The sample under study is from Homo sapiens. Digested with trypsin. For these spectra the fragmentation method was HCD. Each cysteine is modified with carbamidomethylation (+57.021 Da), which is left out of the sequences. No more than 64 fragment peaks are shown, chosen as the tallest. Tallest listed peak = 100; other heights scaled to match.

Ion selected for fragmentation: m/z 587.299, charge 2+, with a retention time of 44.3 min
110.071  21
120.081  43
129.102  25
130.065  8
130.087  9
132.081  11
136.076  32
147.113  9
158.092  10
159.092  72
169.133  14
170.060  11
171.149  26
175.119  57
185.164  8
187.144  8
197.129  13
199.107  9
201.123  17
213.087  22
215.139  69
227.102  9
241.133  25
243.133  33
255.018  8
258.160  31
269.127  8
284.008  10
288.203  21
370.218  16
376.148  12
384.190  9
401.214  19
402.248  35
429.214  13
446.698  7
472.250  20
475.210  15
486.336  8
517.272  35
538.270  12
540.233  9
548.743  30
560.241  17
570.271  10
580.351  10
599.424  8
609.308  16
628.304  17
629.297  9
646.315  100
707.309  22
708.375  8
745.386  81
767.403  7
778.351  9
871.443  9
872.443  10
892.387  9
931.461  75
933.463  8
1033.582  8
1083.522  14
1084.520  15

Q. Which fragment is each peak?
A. 646.315: y(5) | 745.386: y(6) | 931.461: y(7) | 159.092: immonium W | 215.139: a(2) | 175.119: y(1) | 517.272: y(4) | 402.248: y(3) | 243.133: b(2) | 288.203: y(2) | 401.214: a(3) | 628.304: y(5)-18 | 429.214: b(3) | 158.092: y(1)-17

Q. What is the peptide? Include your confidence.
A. LEWVQ(+0.98)DNIR, probability 99%

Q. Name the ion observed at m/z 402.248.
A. The peak at m/z 402.248 is the ion y(3), which here means the last 3 residues (NIR), charge 1+.

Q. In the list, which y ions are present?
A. y1, y2, y3, y4, y5, y6 and y7.

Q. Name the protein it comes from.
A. Pre-mRNA-processing factor 6 (PRPF6, O94906), residues 684 to 692.

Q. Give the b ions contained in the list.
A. b2 and b3.